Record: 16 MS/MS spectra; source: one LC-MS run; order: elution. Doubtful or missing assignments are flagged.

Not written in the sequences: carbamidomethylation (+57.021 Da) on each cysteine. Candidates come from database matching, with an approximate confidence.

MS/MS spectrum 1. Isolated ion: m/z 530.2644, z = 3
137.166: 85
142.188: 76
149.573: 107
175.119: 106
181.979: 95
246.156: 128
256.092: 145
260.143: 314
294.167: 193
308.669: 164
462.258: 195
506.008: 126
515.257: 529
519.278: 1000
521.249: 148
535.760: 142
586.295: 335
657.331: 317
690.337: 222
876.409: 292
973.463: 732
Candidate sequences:
  RHPAGPPGEAQEGSAK (strong)
Cleavages seen: 6 of 15 | Species: Homo sapiens | Observed mass: 1587.771 Da
Annotated peaks: 260.143 is b5++, 294.167 is b2+, 308.669 is b6++, 462.258 is b4+, 519.278 is b5+, 535.760 is y11++, 690.337 is y7+, 876.409 is y9+, 973.463 is y10+

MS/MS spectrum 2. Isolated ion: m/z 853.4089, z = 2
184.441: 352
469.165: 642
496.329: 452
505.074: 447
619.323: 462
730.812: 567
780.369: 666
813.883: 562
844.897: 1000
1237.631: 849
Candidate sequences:
  DTDHGPQNHHAHLVK (strong)
Cleavages seen: 4 of 14 | Species: Homo sapiens | Observed mass: 1704.803 Da
Annotated peaks: 469.165 is b4+, 496.329 is y4+, 619.323 is y11++, 730.812 is b13++, 780.369 is b14++, 844.897 is p-NH3++, 1237.631 is y11+

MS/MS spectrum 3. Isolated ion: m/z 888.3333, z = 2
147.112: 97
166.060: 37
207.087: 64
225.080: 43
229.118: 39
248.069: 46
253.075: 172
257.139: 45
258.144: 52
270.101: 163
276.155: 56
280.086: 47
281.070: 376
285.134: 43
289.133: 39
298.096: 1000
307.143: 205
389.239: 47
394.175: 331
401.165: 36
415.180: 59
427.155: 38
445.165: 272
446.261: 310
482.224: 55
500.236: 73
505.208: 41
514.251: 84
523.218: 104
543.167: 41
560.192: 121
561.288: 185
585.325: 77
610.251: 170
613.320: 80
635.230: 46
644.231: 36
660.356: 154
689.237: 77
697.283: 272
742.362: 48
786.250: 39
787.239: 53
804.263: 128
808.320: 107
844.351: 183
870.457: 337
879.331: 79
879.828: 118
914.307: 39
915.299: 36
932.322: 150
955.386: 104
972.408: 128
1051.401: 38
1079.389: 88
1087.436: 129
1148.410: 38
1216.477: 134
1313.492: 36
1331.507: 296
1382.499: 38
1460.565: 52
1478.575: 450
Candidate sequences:
  CHFDEDQFSSESCK (very strong)
Cleavages seen: 13 of 13 | Species: Homo sapiens | Observed mass: 1774.652 Da
Annotated peaks: 147.112 is y1+, 248.069 is internal SC, 257.139 is internal HF-CO, 270.101 is a2+, 280.086 is b2-H2O+, 285.134 is internal HF, 289.133 is y2-H2O+, 298.096 is b2+, 307.143 is y2+, 394.175 is y3+, 427.155 is b3-H2O+, 445.165 is b3+, 505.208 is y4-H2O+, 523.218 is y4+, 560.192 is b4+, 610.251 is y5+, 689.237 is b5+, 697.283 is y6+, 786.250 is b6-H2O+, 804.263 is b6+, 808.320 is y13++, 844.351 is y7+, 879.331 is p-H2O++, 879.828 is p-NH3++, 914.307 is b7-H2O+, 915.299 is b7-NH3+, 932.322 is b7+, 955.386 is y8-NH3+, 972.408 is y8+, 1051.401 is a8+, 1079.389 is b8+, 1087.436 is y9+, 1148.410 is b9-H2O+, 1216.477 is y10+, 1313.492 is y11-H2O+, 1331.507 is y11+, 1382.499 is b11+, 1460.565 is y12-H2O+, 1478.575 is y12+

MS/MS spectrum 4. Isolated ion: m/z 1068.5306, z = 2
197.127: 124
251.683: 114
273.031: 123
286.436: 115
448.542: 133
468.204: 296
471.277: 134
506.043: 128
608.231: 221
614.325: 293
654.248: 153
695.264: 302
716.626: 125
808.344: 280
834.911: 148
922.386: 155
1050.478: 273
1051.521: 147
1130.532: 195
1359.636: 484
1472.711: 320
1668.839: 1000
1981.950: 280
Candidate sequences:
  GPPSEPVLTQTSEQAPSSAPR (strong)
Cleavages seen: 6 of 20 | Species: Homo sapiens | Observed mass: 2135.047 Da
Annotated peaks: 197.127 is internal PV, 468.204 is b5+, 614.325 is y6+, 1130.532 is y11+, 1359.636 is y13+, 1472.711 is y14+, 1668.839 is y16+, 1981.950 is y19+

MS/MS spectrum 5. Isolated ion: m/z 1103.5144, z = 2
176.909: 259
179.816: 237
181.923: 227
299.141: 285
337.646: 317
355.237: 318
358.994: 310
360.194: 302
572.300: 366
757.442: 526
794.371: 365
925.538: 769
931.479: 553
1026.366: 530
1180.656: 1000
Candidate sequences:
  GHSEEGGDEQPGTPAPALSELK (weak)
Observed mass: 2205.014 Da
Annotated peaks: 757.442 is y7+, 925.538 is y9+, 1026.366 is b10+, 1180.656 is y12+

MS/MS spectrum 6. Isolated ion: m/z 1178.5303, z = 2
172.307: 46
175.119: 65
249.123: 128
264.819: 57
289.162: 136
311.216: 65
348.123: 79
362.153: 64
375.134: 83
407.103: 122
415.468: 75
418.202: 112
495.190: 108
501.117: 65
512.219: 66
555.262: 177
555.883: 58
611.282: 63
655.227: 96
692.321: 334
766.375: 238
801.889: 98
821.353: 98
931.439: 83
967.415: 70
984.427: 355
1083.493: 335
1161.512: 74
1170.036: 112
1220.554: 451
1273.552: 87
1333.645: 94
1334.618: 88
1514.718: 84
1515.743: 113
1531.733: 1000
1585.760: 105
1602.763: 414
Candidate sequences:
  FTMDCVAPTIHVYEHHENR (very strong)
Cleavages seen: 14 of 18 | Species: Homo sapiens | Observed mass: 2355.046 Da
Annotated peaks: 175.119 is y1+, 249.123 is b2+, 289.162 is y2+, 348.123 is internal TMD, 362.153 is b3-H2O+, 375.134 is internal DCV, 407.103 is internal MDC, 418.202 is y3+, 495.190 is b4+, 555.262 is y4+, 655.227 is b5+, 692.321 is y5+, 766.375 is y12++, 801.889 is y13++, 931.439 is y15++, 984.427 is y7+, 1083.493 is y8+, 1220.554 is y9+, 1333.645 is y10+, 1514.718 is y12-NH3+, 1531.733 is y12+, 1585.760 is y13-NH3+, 1602.763 is y13+

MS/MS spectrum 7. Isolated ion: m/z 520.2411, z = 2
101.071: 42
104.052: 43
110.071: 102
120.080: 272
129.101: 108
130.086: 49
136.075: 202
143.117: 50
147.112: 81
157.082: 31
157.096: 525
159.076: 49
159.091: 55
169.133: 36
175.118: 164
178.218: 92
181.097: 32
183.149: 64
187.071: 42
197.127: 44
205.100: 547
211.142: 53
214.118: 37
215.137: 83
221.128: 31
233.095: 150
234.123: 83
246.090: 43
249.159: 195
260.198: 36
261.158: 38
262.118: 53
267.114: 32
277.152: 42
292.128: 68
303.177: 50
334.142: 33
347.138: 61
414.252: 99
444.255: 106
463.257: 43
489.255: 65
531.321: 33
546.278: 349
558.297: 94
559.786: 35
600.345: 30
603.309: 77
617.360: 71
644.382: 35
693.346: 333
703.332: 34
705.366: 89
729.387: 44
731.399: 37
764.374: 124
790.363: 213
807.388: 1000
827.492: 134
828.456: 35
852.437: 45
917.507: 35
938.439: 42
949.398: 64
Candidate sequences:
  TMNFGWQR (very strong)
Cleavages seen: 6 of 7 | Species: Homo sapiens | Observed mass: 1038.468 Da
Annotated peaks: 101.071 is imm(Q), 104.052 is imm(M), 120.080 is imm(F), 159.091 is imm(W), 175.118 is y1+, 205.100 is a2+, 233.095 is b2+, 234.123 is internal NF-CO, 246.090 is internal MN, 262.118 is internal NF, 303.177 is y2+, 347.138 is b3+, 489.255 is y3+, 546.278 is y4+, 693.346 is y5+, 790.363 is y6-NH3+, 807.388 is y6+
Probable second peptide in the scan: DAFFNPATR, 2+, precursor 519.75. Ions: 187.071 is b2+, 444.255 is y4+, 558.297 is y5+, 705.366 is y6+, 852.437 is y7+

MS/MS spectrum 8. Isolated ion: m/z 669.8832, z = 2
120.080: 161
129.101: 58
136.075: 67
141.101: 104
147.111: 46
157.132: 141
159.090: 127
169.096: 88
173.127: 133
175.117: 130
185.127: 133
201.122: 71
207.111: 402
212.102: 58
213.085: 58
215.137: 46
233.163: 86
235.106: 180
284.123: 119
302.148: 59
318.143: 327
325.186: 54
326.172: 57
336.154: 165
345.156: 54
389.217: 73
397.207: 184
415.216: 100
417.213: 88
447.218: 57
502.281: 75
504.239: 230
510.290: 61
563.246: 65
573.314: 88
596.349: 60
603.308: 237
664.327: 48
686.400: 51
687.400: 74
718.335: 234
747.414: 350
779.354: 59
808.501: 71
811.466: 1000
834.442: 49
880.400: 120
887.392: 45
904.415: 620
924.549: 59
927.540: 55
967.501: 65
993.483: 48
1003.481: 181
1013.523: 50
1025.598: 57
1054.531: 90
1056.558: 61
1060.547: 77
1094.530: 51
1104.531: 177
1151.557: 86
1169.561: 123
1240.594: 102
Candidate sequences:
  ALETIPITPVER (strong)
Cleavages seen: 5 of 11 | Species: Homo sapiens | Observed mass: 1337.752 Da
Annotated peaks: 157.132 is a2+, 175.117 is y1+, 185.127 is b2+, 326.172 is internal PVE, 397.207 is b4-H2O+, 415.216 is b4+, 510.290 is b5-H2O+, 811.466 is y7+, 924.549 is y8+, 1025.598 is y9+

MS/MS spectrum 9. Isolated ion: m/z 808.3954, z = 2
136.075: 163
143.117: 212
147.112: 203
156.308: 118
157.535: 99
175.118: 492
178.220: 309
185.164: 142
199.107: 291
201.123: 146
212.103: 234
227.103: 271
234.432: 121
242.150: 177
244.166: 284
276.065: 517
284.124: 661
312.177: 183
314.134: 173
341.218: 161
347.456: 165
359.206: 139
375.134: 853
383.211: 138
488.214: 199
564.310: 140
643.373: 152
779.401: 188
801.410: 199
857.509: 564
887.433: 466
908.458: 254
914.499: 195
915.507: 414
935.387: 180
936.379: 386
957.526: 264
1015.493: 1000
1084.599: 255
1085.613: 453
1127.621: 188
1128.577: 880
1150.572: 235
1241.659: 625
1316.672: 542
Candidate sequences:
  DCVLLQEDFLAHR (very strong)
Cleavages seen: 9 of 12 | Species: Homo sapiens | Observed mass: 1614.776 Da
Annotated peaks: 175.118 is y1+, 276.065 is b2+, 312.177 is y2+, 375.134 is b3+, 383.211 is y3+, 488.214 is b4+, 643.373 is y5+, 887.433 is y7+, 1015.493 is y8+, 1128.577 is y9+, 1241.659 is y10+

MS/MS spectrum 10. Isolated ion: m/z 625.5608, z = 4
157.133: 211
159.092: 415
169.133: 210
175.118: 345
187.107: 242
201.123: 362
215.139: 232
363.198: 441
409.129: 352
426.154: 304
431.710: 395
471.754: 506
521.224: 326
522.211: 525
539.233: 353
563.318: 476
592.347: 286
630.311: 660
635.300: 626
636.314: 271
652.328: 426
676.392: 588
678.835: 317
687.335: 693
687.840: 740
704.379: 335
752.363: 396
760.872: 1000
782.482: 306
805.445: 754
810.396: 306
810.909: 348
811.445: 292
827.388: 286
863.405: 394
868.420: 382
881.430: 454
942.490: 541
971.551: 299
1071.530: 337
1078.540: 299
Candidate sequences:
  QCHLLLDVFNSTEHELTVSTR (very strong)
Cleavages seen: 14 of 20 | Species: Homo sapiens | Observed mass: 2498.214 Da
Annotated peaks: 175.118 is y1+, 187.107 is internal VS, 201.123 is internal TV, 215.139 is internal LT, 363.198 is y3+, 409.129 is b3-NH3+, 426.154 is b3+, 431.710 is b7-H2O++, 471.754 is y8++, 521.224 is b4-H2O+, 522.211 is b4-NH3+, 539.233 is b4+, 563.318 is y5+, 630.311 is y11++, 635.300 is b5-NH3+, 652.328 is b5+, 676.392 is y6+, 678.835 is y12-NH3++, 687.335 is y12++, 687.840 is y12++ isotope, 752.363 is y13-NH3++, 760.872 is y13++, 805.445 is y7+, 810.396 is y14++, 863.405 is b7-NH3+, 942.490 is y8+, 1071.530 is y9+

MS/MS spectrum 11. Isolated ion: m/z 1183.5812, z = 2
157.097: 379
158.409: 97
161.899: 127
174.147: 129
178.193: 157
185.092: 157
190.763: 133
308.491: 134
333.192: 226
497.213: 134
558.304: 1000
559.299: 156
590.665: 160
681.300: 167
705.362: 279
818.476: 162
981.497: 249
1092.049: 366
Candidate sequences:
  SPPPACASGAGPADQLALFPQWK (weak)
Observed mass: 2365.148 Da
Annotated peaks: 157.097 is a2+, 185.092 is b2+, 333.192 is y2+, 497.213 is internal PPACA, 558.304 is y4+, 681.300 is b7+

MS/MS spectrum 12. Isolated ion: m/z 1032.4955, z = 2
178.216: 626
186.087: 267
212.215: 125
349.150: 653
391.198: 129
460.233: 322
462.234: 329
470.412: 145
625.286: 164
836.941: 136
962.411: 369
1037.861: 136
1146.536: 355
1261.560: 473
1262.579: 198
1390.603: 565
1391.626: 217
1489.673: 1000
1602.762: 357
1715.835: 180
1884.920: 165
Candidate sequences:
  ANYLIVEDAICNEVGPMR (very strong)
Cleavages seen: 9 of 17 | Species: Homo sapiens | Observed mass: 2062.976 Da
Annotated peaks: 186.087 is b2+, 349.150 is b3+, 391.198 is internal NYL, 460.233 is y4+, 462.234 is b4+, 962.411 is y8+, 1146.536 is y10+, 1261.560 is y11+, 1390.603 is y12+, 1489.673 is y13+, 1602.762 is y14+, 1715.835 is y15+

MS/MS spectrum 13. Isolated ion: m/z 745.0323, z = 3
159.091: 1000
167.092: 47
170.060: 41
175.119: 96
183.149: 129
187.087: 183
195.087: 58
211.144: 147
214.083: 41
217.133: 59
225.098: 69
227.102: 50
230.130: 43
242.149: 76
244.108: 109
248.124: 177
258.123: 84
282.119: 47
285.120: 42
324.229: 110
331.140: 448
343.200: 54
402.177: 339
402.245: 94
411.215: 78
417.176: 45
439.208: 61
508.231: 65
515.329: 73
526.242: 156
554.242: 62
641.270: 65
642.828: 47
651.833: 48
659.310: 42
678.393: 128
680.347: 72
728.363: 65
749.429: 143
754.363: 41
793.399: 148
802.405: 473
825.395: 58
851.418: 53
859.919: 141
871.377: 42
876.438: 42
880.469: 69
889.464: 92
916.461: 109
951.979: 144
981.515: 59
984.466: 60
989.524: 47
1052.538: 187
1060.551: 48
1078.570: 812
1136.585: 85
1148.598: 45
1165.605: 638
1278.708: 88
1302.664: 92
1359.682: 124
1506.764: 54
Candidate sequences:
  SGWAIDPFGHSPTMAYLLNR (very strong)
Cleavages seen: 16 of 19 | Species: Homo sapiens | Observed mass: 2232.075 Da
Annotated peaks: 159.091 is imm(W), 167.092 is internal GH-CO, 175.119 is y1+, 195.087 is internal GH, 225.098 is internal HS, 230.130 is internal WA-CO, 244.108 is internal GW, 258.123 is internal WA, 282.119 is internal GHS, 331.140 is b3+, 402.177 is b4+, 402.245 is y3+, 417.176 is internal DPFG, 439.208 is internal PFGH, 515.329 is y4+, 526.242 is internal PFGHS, 642.828 is y11-H2O++, 651.833 is y11++, 678.393 is y5+, 680.347 is y12++, 749.429 is y6+, 793.399 is y14-H2O++, 802.405 is y14++, 859.919 is y15++, 880.469 is y7+, 916.461 is y16++, 951.979 is y17++, 981.515 is y8+, 1060.551 is y9-H2O+, 1078.570 is y9+, 1165.605 is y10+, 1302.664 is y11+, 1359.682 is y12+, 1506.764 is y13+

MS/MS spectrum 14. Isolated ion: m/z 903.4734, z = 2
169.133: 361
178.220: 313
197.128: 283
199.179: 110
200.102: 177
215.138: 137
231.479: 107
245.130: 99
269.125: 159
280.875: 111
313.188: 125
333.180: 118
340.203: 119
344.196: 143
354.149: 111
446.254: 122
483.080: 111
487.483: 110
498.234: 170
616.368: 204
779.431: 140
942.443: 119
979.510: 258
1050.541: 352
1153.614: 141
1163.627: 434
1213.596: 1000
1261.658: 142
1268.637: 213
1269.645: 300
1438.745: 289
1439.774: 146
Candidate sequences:
  GNPVFQLAAEYGLLGEK (very strong)
Cleavages seen: 9 of 16 | Species: Homo sapiens | Observed mass: 1804.932 Da
Annotated peaks: 269.125 is b3+, 313.188 is internal QLA, 333.180 is y3+, 344.196 is internal PVF, 446.254 is y4+, 498.234 is b5-NH3+, 616.368 is y6+, 779.431 is y7+, 979.510 is y9+, 1050.541 is y10+, 1163.627 is y11+, 1438.745 is y13+

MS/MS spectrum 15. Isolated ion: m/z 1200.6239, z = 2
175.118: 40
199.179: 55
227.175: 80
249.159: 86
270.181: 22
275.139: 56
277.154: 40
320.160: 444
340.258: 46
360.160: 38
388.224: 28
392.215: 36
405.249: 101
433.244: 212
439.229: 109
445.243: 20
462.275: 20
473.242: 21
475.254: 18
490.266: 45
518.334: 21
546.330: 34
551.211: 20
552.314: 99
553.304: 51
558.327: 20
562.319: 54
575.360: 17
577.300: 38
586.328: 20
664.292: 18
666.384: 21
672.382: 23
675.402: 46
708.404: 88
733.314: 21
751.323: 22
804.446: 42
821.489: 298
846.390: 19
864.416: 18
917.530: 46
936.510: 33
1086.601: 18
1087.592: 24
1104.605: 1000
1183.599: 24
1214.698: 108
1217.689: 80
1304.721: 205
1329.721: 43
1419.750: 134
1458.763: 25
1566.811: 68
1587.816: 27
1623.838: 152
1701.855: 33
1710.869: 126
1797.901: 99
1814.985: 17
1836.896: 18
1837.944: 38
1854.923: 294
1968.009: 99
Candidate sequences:
  GVYIIGSSGFDSIPADLGVIYTR (very strong)
Cleavages seen: 17 of 22 | Species: Homo sapiens | Observed mass: 2399.233 Da
Annotated peaks: 175.118 is y1+, 199.179 is internal II-CO, 227.175 is internal II, 249.159 is internal YI-CO, 270.181 is internal LGV, 277.154 is internal YI, 320.160 is b3+, 405.249 is a4+, 433.244 is b4+, 439.229 is y3+, 518.334 is a5+, 546.330 is b5+, 552.314 is y4+, 708.404 is y6+, 821.489 is y7+, 936.510 is y8+, 1086.601 is y10-H2O+, 1104.605 is y10+, 1217.689 is y11+, 1304.721 is y12+, 1419.750 is y13+, 1566.811 is y14+, 1623.838 is y15+, 1710.869 is y16+, 1797.901 is y17+, 1854.923 is y18+, 1968.009 is y19+

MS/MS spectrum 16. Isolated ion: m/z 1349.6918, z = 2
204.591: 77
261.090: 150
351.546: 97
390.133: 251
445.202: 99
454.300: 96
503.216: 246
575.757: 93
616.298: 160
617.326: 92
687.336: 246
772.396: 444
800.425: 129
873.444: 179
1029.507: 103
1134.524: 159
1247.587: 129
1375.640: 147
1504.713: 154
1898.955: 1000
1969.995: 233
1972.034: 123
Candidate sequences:
  MEELLLAPALLEQLTCTPGSGELGR (very strong)
Cleavages seen: 12 of 24 | Species: Homo sapiens | Observed mass: 2697.369 Da
Annotated peaks: 261.090 is b2+, 390.133 is b3+, 503.216 is b4+, 616.298 is b5+, 772.396 is y8+, 800.425 is b7+, 873.444 is y9+, 1134.524 is y11+, 1247.587 is y12+, 1375.640 is y13+, 1504.713 is y14+, 1898.955 is y18+, 1969.995 is y19+

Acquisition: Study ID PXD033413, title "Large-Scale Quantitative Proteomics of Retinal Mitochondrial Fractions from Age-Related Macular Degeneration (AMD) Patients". Sample from Homo sapiens. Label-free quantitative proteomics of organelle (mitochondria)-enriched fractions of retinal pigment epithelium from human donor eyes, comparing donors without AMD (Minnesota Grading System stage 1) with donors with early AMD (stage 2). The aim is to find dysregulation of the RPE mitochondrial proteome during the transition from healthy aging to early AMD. Experimental condition: material: retinal pigment epithelium, organelle-enriched fraction; clinical group: early AMD (Minnesota Grading System stage 2). The peptides come from proteins digested with trypsin. Acquired on Orbitrap Fusion Lumos.